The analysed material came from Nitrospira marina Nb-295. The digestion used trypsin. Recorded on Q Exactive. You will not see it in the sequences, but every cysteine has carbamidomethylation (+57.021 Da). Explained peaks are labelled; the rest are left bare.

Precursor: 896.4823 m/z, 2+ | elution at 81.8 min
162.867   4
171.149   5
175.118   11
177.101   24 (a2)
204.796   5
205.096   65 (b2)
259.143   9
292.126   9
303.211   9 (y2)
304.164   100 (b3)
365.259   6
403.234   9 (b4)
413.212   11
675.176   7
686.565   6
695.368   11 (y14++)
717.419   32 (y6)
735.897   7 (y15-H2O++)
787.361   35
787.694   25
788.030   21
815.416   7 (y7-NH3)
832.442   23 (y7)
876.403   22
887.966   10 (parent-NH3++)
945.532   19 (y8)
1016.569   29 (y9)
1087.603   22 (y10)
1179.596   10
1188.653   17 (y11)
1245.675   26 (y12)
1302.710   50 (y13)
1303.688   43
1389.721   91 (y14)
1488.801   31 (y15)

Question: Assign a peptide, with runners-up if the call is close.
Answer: GFVVSGGTAALDSVVERK (99%)

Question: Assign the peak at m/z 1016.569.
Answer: The ion y9 accounts for m/z 1016.569: the last 9 residues (ALDSVVERK), charge 1+.

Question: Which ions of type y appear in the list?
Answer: y2, y6, y7, y8, y9, y10, y11, y12, y13, y14 and y15.

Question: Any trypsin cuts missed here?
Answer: 1; cleavage was missed after R17.

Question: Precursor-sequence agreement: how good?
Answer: From the calculated m/z, 896.4836, an error of -1.5 ppm follows.